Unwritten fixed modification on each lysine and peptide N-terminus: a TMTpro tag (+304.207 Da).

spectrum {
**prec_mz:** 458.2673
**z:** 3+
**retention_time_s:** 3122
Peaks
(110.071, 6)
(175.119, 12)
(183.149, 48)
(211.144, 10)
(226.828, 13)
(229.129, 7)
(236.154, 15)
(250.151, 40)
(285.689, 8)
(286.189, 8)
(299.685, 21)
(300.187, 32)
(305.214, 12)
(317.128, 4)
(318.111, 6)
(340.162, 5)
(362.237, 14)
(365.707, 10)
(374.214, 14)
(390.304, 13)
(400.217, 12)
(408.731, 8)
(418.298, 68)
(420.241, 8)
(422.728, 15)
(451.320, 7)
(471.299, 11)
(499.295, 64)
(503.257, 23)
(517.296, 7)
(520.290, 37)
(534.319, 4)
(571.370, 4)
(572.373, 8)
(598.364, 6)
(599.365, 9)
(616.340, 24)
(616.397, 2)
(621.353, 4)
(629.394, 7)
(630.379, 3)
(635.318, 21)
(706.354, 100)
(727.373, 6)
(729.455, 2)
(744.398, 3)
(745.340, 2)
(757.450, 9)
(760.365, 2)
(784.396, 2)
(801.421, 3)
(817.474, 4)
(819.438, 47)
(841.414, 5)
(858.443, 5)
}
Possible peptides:
1. LPGGQLEQAR, 99%
Mods: only the fixed ones
Precursor error: +0.4 ppm
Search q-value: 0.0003
Precursor neutral mass: 1371.780 Da
Explained peaks: 175.119 [y_1], 374.214 [y_3], 503.257 [y_4], 616.340 [y_5], 744.398 [y_6], 801.421 [y_7], 858.443 [y_8], 418.298 [b_1], 572.373 [b_3], 629.394 [b_4], 757.450 [b_5], 229.129 [y_2-NH3], 727.373 [y_6-NH3], 784.396 [y_7-NH3], 841.414 [y_8-NH3], 390.304 [a_1], 729.455 [a_5], 340.162 [int PGGQ], 305.214 [intact tag]

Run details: The protease used was trypsin. Mass spectrometer: Orbitrap Fusion Lumos.